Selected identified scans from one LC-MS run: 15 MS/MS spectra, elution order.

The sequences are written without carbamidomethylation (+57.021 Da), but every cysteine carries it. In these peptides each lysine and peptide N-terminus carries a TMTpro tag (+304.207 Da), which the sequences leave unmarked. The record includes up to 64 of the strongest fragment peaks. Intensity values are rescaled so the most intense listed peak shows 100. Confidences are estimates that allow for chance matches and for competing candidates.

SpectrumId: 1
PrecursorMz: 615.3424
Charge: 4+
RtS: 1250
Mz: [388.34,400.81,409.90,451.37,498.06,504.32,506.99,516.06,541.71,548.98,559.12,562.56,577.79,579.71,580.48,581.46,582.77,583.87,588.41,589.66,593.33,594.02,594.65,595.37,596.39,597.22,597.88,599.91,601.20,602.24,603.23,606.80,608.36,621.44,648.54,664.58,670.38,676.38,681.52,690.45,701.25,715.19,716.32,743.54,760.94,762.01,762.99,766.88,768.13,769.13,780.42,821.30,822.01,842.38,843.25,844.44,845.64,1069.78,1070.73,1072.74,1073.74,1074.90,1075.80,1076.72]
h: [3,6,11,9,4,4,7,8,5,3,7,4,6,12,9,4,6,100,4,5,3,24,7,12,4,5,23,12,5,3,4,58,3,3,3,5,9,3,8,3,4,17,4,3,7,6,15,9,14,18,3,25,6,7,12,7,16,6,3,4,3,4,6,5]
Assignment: GIRPAPGYPSQPDHTEK
P(correct): 0.98
Molecular formula: C97[13C]14H174N26[15N]4O32; Precursor mass error: +5.8 ppm; Protein match: Methionine synthase (MTR, Q99707)
Peak identities:
* 451.37 = y1
* 681.52 = y3
* 409.90 = y4^2
* 715.19 = b11^2
* 821.30 = b13^2
* 670.38 = b16^3
* 516.06 = y6^2 or y11-H2O^3

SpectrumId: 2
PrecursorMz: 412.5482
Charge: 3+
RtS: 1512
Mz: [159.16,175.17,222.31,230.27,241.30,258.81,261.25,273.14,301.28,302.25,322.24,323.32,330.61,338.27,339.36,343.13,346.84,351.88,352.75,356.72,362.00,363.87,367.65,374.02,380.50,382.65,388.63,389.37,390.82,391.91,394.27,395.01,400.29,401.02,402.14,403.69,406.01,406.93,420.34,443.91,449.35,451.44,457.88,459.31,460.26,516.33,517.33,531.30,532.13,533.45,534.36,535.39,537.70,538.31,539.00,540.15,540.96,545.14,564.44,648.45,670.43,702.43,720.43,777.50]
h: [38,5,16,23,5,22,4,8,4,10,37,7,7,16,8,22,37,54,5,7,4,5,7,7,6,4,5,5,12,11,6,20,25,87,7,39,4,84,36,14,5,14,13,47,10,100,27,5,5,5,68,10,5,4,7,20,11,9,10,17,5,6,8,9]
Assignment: DNWGHFR
P(correct): 0.99
Molecular formula: C50[13C]7H79N15[15N]2O14; Precursor mass error: +4.8 ppm; Protein match: Tyrosyl-DNA phosphodiesterase 1 (TDP1, Q9NUW8)
Peak identities:
* 175.17 = y1
* 322.24 = y2
* 459.31 = y3
* 230.27 = y3^2
* 516.33 = y4
* 258.81 = y4^2
* 351.88 = y5^2
* 273.14 = y6^3
* 420.34 = b1
* 534.36 = b2
* 720.43 = b3
* 777.50 = b4
* 389.37 = b4^2
* 457.88 = b5^2
* 531.30 = b6^2
* 406.93 = precursor-H2O^3
* 159.16 = imm(W)
* 460.26 = y3 13C
* 535.39 = b2 13C

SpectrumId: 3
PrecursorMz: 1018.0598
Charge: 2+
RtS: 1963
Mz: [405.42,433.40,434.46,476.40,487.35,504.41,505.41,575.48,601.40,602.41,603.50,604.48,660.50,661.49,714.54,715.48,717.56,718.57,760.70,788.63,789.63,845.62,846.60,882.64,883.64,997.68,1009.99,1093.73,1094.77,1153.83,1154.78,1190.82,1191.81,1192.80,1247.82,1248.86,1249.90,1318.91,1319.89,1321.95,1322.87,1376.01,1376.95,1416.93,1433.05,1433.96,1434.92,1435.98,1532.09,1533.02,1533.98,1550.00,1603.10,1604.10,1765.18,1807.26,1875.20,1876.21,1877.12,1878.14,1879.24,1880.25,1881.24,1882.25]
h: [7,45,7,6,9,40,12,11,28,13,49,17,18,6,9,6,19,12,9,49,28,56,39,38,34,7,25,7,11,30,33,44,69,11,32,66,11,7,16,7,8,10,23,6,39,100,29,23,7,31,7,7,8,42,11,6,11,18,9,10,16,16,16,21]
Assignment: QAVGGAGPPNPAINGSAPR
P(correct): 0.99
Molecular formula: C81[13C]7H144N26[15N]2O27; Precursor mass error: +5.9 ppm; Protein match: SHC-transforming protein 1 (SHC1, P29353)
Peak identities:
* 601.40 = y6
* 714.54 = y7
* 882.64 = y9
* 1093.73 = y11
* 1190.82 = y12
* 1247.82 = y13
* 1318.91 = y14
* 1376.01 = y15
* 1433.05 = y16
* 1603.10 = y18
* 433.40 = b1
* 504.41 = b2
* 603.50 = b3
* 660.50 = b4
* 717.56 = b5
* 788.63 = b6
* 845.62 = b7
* 1153.83 = b10
* 1321.95 = b12
* 1416.93 = b13-H2O
* 405.42 = a1
* 476.40 = a2
* 575.48 = a3
* 760.70 = a6
* 487.35 = y5 or b2-NH3
* 1009.99 = precursor-NH3^2
* 434.46 = b1 13C
* 505.41 = b2 13C
* 602.41 = y6 13C
* 604.48 = b3 13C
* 661.49 = b4 13C
* 718.57 = b5 13C
* 789.63 = b6 13C
* 846.60 = b7 13C

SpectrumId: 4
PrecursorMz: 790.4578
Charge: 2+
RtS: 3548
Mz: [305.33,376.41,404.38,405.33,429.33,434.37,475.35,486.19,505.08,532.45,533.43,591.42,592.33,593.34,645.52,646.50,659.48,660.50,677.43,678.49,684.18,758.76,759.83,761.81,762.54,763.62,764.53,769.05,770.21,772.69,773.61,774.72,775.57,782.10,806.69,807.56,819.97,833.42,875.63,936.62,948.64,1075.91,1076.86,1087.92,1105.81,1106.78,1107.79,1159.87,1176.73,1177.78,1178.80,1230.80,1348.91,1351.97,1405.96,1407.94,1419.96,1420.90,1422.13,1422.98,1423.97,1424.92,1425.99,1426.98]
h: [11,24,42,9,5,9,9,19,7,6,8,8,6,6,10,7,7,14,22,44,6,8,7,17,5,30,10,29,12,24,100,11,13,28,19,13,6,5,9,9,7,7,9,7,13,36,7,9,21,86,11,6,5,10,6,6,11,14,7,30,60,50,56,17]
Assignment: VAGLETISTATGR
P(correct): 0.99
Molecular formula: C61[13C]7H119N17[15N]2O23; Precursor mass error: +6.9 ppm; Protein match: Delta(14)-sterol reductase TM7SF2 (TM7SF2, O76062)
Peak identities:
* 806.69 = y8
* 1105.81 = y11
* 475.35 = b2
* 532.45 = b3
* 645.52 = b4
* 875.63 = b6
* 1075.91 = b8
* 1348.91 = b11
* 1405.96 = b12
* 1230.80 = b10-NH3
* 376.41 = a1
* 404.38 = y4 or b1
* 1176.73 = y12 or b9

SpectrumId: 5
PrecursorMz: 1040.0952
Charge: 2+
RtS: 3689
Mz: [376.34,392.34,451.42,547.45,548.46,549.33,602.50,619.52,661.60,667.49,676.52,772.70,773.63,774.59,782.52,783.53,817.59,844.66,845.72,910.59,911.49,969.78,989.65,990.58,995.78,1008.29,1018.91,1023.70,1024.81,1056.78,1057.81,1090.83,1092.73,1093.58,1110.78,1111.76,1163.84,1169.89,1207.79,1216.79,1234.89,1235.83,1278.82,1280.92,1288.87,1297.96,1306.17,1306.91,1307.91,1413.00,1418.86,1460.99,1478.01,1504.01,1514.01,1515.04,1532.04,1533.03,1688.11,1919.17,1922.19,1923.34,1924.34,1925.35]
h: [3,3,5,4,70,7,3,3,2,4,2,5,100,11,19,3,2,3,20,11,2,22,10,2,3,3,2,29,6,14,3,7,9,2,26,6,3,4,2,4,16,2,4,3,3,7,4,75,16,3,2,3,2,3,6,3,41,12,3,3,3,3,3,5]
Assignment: AYQDQISPVPGAPK
P(correct): 0.99
Molecular formula: C82[13C]14H153N19[15N]4O27; Precursor mass error: +4.9 ppm; Protein match: Myocardin-related transcription factor A (MRTFA, Q969V6)
Peak identities:
* 451.42 = y1
* 548.46 = y2
* 619.52 = y3
* 676.52 = y4
* 773.63 = y5
* 969.78 = y7
* 1056.78 = y8
* 1169.89 = y9
* 1297.96 = y10
* 1413.00 = y11
* 376.34 = b1
* 667.49 = b3
* 782.52 = b4
* 910.59 = b5
* 1023.70 = b6
* 1110.78 = b7
* 1207.79 = b8
* 1306.91 = b9
* 1460.99 = b11
* 1532.04 = b12
* 602.50 = y3-NH3
* 1280.92 = y10-NH3
* 1092.73 = b7-H2O
* 1288.87 = b9-H2O
* 1514.01 = b12-H2O
* 995.78 = a6
* 1278.82 = a9
* 1504.01 = a12
* 549.33 = y2 13C
* 774.59 = y5 13C
* 783.53 = b4 13C
* 911.49 = b5 13C
* 1024.81 = b6 13C
* 1057.81 = y8 13C
* 1093.58 = b7-H2O 13C
* 1111.76 = b7 13C
* 1307.91 = b9 13C
* 1533.03 = b12 13C

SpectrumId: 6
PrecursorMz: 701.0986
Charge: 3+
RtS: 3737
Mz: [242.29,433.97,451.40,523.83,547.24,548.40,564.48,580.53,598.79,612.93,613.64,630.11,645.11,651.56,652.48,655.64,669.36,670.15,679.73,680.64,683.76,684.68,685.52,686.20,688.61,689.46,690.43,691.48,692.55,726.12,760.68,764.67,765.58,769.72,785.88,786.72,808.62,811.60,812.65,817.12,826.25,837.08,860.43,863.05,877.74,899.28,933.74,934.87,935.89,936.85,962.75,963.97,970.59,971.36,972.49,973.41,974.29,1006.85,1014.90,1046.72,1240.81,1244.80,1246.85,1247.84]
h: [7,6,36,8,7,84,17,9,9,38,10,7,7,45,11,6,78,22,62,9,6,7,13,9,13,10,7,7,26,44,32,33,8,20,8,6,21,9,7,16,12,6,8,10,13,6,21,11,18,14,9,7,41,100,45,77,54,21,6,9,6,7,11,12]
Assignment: EKNDEILSLK
P(correct): 0.99
Molecular formula: C75[13C]21H164N16[15N]6O28; Precursor mass error: +6.1 ppm; Protein match: Hyaluronan mediated motility receptor (HMMR, O75330)
Peak identities:
* 451.40 = y1
* 564.48 = y2
* 651.56 = y3
* 764.67 = y4
* 877.74 = y5
* 1006.85 = y6
* 433.97 = b2^2
* 548.40 = b4^2
* 612.93 = b5^2
* 669.36 = b6^2
* 726.12 = b7^2
* 769.72 = b8^2
* 826.25 = b9^2
* 962.75 = b3-H2O
* 760.68 = b8-H2O^2
* 817.12 = b9-H2O^2
* 652.48 = y3 13C
* 765.58 = y4 13C

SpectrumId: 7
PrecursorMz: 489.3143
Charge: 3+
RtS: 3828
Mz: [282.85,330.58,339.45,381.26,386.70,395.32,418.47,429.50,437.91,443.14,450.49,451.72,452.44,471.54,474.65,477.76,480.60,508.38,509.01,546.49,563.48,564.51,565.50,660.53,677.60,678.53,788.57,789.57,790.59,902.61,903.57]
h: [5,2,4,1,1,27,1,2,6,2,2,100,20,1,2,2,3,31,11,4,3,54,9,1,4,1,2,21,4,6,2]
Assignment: LQNEILK
P(correct): 0.98
Molecular formula: C54[13C]14H118N12[15N]4O18; Precursor mass error: +3.4 ppm; Protein match: Cytoskeleton-associated protein 4 (CKAP4, Q07065)
Peak identities:
* 564.51 = y2
* 282.85 = y2^2
* 677.60 = y3
* 339.45 = y3^2
* 789.57 = b4
* 902.61 = b5
* 451.72 = b5^2
* 508.38 = b6^2
* 565.50 = y2 13C
* 678.53 = y3 13C
* 790.59 = b4 13C
* 903.57 = b5 13C

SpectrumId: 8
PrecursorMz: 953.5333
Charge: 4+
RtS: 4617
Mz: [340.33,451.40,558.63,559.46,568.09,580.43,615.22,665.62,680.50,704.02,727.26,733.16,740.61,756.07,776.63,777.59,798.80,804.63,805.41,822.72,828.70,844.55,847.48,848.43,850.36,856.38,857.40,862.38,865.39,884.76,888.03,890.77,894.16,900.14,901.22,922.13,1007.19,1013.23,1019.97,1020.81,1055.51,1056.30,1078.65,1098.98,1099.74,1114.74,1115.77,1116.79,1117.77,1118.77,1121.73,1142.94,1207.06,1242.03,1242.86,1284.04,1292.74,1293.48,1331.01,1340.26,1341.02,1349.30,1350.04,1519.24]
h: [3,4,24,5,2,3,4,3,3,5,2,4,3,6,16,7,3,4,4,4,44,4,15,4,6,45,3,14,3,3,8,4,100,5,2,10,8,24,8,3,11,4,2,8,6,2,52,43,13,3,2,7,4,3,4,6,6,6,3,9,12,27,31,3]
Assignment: LKGQVSQETLSEEASSQATLPNQPVEK
P(correct): 0.99
Molecular formula: C146[13C]21H279N37[15N]6O56; Precursor mass error: +5.5 ppm; Protein match: Fanconi anemia group I protein (FANCI, Q9NVI1)
Peak identities:
* 451.40 = y1
* 580.43 = y2
* 340.33 = y3^2
* 776.63 = y4
* 1115.77 = y7
* 558.63 = y7^2
* 665.62 = y9^2
* 568.09 = b5^2
* 1350.04 = b7
* 847.48 = b10^2
* 1019.97 = b13^2
* 1055.51 = b14^2
* 1098.98 = b15^2
* 1242.03 = b18^2
* 822.72 = a2
* 777.59 = y4 13C

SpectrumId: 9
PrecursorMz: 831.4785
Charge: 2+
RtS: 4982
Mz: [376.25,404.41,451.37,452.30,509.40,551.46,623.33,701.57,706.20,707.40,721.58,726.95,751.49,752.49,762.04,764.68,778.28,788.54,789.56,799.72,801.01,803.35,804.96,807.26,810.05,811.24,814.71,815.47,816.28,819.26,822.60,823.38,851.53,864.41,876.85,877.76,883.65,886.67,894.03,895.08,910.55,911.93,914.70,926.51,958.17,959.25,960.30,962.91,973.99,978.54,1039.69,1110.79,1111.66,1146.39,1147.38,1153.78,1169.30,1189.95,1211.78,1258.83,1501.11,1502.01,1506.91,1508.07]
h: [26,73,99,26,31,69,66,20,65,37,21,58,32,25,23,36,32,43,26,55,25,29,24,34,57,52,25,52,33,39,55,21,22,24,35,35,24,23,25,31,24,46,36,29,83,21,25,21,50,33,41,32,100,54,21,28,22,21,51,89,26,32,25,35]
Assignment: VFPYVEGDK
P(correct): 0.99
Molecular formula: C66[13C]14H122N12[15N]4O21; Precursor mass error: +6.2 ppm; Protein match: Histone-lysine N-methyltransferase NSD3 (NSD3, Q9BZ95)
Peak identities:
* 451.37 = y1
* 623.33 = y3
* 752.49 = y4
* 851.53 = y5
* 1111.66 = y7
* 1258.83 = y8
* 404.41 = b1
* 551.46 = b2
* 910.55 = b5
* 1039.69 = b6
* 1211.78 = b8
* 376.25 = a1
* 822.60 = precursor-H2O^2
* 452.30 = y1 13C

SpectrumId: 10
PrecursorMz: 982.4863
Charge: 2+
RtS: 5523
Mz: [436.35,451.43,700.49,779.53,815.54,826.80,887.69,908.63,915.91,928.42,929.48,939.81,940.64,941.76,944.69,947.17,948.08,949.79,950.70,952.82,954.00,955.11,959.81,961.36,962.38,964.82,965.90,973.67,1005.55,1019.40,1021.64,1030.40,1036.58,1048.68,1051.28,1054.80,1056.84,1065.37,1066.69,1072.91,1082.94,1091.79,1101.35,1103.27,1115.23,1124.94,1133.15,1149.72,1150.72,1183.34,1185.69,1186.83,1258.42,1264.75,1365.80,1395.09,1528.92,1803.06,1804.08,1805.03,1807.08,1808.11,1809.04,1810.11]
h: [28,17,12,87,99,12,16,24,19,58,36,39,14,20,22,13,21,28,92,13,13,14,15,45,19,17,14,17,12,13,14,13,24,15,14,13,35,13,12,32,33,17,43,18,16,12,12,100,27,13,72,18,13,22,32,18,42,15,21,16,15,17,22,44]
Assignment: MYTDIQEPMFSAAR
P(correct): 0.99
Molecular formula: C80[13C]7H135N19[15N]2O26S2; Precursor mass error: +3.9 ppm; Protein match: Ubiquilin-4 (UBQLN4, Q9NRR5)
Peak identities:
* 779.53 = y7
* 908.63 = y8
* 1036.58 = y9
* 1149.72 = y10
* 1264.75 = y11
* 1365.80 = y12
* 1528.92 = y13
* 436.35 = b1
* 700.49 = b3
* 815.54 = b4
* 928.42 = b5
* 1056.84 = b6
* 1185.69 = b7
* 973.67 = precursor-H2O^2
* 929.48 = b5 13C
* 1150.72 = y10 13C
* 1186.83 = b7 13C

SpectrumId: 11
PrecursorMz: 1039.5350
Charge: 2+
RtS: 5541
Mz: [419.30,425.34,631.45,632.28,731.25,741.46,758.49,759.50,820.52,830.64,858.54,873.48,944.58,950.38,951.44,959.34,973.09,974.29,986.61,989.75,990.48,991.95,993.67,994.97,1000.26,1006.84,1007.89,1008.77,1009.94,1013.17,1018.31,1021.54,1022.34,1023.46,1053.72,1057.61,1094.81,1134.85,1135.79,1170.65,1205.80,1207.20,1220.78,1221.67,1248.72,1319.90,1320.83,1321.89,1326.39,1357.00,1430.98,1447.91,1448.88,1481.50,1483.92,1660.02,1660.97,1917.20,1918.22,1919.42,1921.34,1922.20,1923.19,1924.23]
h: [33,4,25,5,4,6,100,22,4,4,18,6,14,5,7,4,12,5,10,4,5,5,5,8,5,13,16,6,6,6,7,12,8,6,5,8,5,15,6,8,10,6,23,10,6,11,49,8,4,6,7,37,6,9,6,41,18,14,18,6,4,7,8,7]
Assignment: NPDQVYLADYGLSYR
P(correct): 0.99
Molecular formula: C88[13C]7H141N21[15N]2O29; Precursor mass error: +5.5 ppm; Protein match: Serine/threonine-protein kinase VRK2 (VRK2, Q86Y07)
Peak identities:
* 425.34 = y3
* 758.49 = y6
* 873.48 = y7
* 944.58 = y8
* 1057.61 = y9
* 1220.78 = y10
* 1319.90 = y11
* 1447.91 = y12
* 1660.02 = y14
* 419.30 = b1
* 631.45 = b3
* 858.54 = b5
* 1021.54 = b6
* 1134.85 = b7
* 1205.80 = b8
* 1320.83 = b9
* 1483.92 = b10
* 1430.98 = y12-NH3
* 993.67 = a6
* 632.28 = b3 13C
* 1022.34 = b6 13C
* 1135.79 = b7 13C
* 1221.67 = y10 13C
* 1321.89 = b9 13C
* 1448.88 = y12 13C
* 1660.97 = y14 13C

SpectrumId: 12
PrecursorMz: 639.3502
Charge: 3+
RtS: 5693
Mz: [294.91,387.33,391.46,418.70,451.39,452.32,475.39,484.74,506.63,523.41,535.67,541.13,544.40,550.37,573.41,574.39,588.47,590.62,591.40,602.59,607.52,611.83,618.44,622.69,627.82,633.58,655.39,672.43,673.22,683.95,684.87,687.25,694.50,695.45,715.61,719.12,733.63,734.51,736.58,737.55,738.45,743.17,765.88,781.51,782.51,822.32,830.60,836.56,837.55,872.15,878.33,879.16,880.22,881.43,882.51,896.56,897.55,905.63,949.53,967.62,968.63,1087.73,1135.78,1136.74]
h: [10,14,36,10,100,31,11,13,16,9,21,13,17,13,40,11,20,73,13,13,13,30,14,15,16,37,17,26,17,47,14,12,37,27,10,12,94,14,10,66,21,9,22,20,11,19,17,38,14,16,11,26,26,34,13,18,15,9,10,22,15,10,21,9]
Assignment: SMVDVLADHAGELVR
P(correct): 0.99
Molecular formula: C76[13C]7H139N21[15N]2O26S; Precursor mass error: +6.8 ppm; Protein match: Runt-related transcription factor 3 (RUNX3, Q13761)
Peak identities:
* 387.33 = y3
* 573.41 = y5
* 781.51 = y7
* 391.46 = y7^2
* 896.56 = y8
* 967.62 = y9
* 541.13 = y10^2
* 590.62 = y11^2
* 523.41 = b2
* 737.55 = b4
* 836.56 = b5
* 1135.78 = b8
* 672.43 = b10^2
* 822.32 = b13^2
* 475.39 = y9-H2O^2 or b6^2
* 633.58 = precursor-H2O^3
* 574.39 = y5 13C
* 738.45 = b4 13C
* 782.51 = y7 13C
* 837.55 = b5 13C
* 968.63 = y9 13C
* 1136.74 = b8 13C

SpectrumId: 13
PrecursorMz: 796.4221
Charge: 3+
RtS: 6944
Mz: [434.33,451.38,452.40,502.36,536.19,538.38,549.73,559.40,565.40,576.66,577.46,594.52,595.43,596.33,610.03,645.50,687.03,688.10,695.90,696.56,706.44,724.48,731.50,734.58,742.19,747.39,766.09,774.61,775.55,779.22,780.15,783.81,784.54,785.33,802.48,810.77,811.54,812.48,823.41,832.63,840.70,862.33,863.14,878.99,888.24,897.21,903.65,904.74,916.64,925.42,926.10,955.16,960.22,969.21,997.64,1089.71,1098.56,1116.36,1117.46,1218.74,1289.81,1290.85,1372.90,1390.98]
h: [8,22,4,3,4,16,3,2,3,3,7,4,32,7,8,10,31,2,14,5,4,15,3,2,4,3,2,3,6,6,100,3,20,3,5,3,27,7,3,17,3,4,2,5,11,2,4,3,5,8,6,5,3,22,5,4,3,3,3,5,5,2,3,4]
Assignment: EPSLATWEATWSEGSK
P(correct): 0.99
Molecular formula: C95[13C]14H165N21[15N]4O34; Precursor mass error: +6.0 ppm; Protein match: LIM domain only protein 7 (LMO7, Q8WWI1)
Peak identities:
* 451.38 = y1
* 538.38 = y2
* 595.43 = y3
* 724.48 = y4
* 811.54 = y5
* 997.64 = y6
* 1098.56 = y7
* 434.33 = b1
* 731.50 = b4
* 802.48 = b5
* 903.65 = b6
* 1089.71 = b7
* 1218.74 = b8
* 1289.81 = b9
* 645.50 = b9^2
* 695.90 = b10^2
* 832.63 = b12^2
* 969.21 = b15^2
* 577.46 = y3-H2O
* 706.44 = y4-H2O
* 687.03 = b10-H2O^2
* 780.15 = b11-H2O^2
* 888.24 = b13-H2O^2
* 784.54 = b5-H2O or y11-H2O^2
* 452.40 = y1 13C
* 596.33 = y3 13C
* 812.48 = y5 13C
* 1290.85 = b9 13C

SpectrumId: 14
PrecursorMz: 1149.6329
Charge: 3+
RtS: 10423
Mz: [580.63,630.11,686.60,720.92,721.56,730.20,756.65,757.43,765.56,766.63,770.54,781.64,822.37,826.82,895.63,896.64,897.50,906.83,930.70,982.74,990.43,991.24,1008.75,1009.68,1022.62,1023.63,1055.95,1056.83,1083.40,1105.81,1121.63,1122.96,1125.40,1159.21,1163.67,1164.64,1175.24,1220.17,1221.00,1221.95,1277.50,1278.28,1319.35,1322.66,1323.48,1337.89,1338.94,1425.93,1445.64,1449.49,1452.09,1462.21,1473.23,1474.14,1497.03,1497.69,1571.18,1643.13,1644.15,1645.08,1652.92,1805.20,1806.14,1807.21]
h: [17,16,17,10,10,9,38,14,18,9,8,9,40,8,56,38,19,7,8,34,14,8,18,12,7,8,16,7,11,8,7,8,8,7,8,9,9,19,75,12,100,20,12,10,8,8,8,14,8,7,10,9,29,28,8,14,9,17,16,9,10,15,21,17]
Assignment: DSSLEADHVISAIPASVLSELLPAEAAPLAR
P(correct): 0.90
Molecular formula: C146[13C]7H253N37[15N]2O50; Precursor mass error: +4.0 ppm; Protein match: Protoporphyrinogen oxidase (PPOX, P50336)
Peak identities:
* 895.63 = y9
* 1008.75 = y10
* 1121.63 = y11
* 1337.89 = y13
* 1805.20 = y18
* 1022.62 = b7
* 630.11 = b9^2
* 686.60 = b10^2
* 730.20 = b11^2
* 765.56 = b12^2
* 1643.13 = b13
* 822.37 = b13^2
* 1055.95 = b18^2
* 1163.67 = b20^2
* 1220.17 = b21^2
* 781.64 = y8-NH3
* 756.65 = b12-H2O^2
* 1452.09 = b26-H2O^2
* 580.63 = b8^2 or y6-H2O
* 896.64 = y9 13C
* 1009.68 = y10 13C
* 1338.94 = y13 13C
* 1644.15 = b13 13C

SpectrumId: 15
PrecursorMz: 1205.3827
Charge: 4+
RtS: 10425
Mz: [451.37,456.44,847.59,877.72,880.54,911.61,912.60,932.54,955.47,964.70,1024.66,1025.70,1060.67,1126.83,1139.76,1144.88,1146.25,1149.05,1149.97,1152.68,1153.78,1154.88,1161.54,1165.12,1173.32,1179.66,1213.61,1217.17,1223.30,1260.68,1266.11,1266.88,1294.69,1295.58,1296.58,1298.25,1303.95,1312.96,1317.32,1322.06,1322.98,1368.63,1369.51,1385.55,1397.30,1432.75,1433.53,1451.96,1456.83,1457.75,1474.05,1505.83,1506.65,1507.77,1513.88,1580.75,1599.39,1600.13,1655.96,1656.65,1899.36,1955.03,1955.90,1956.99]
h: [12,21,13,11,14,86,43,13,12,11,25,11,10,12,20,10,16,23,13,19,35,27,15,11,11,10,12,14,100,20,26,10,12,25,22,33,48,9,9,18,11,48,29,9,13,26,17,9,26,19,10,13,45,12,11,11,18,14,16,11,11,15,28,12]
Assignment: VFVGGLSPDTSEEQIKEYFGAFGEIENIELPM(ox)DTK
P(correct): 0.90
Molecular formula: C199[13C]21H340N42[15N]6O69S; Precursor mass error: +4.1 ppm; Protein match: Heterogeneous nuclear ribonucleoprotein D-like (HNRNPDL, O14979)
Peak identities:
* 451.37 = y1
* 911.61 = y5
* 456.44 = y5^2
* 1024.66 = y6
* 1153.78 = y7
* 1955.90 = y14
* 1152.68 = y24^3
* 877.72 = b6
* 964.70 = b7
* 1149.05 = b16^2
* 1213.61 = b17^2
* 1294.69 = b18^2
* 1368.63 = b19^2
* 1432.75 = b21^2
* 1505.83 = b22^2
* 912.60 = y5 13C
* 1025.70 = y6 13C
* 1154.88 = y7 13C
* 1956.99 = y14 13C

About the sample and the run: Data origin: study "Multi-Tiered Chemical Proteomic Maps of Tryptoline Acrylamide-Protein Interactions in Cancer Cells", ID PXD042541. Organism(s): Homo sapiens. The study maps protein targets of stereochemically defined, alkyne-tagged tryptoline acrylamide electrophiles (stereoprobes) in human cancer cells. It combines protein-directed and cysteine-directed activity-based protein profiling of compound-treated cells. Each run appears to combine several compound treatments in one multiplexed sample. Sample conditions: strain: Ramos; material: cells. Protein digestion was performed with trypsin. Dissociation method: CID. Expect fragment mass errors of up to 0.5 m/z.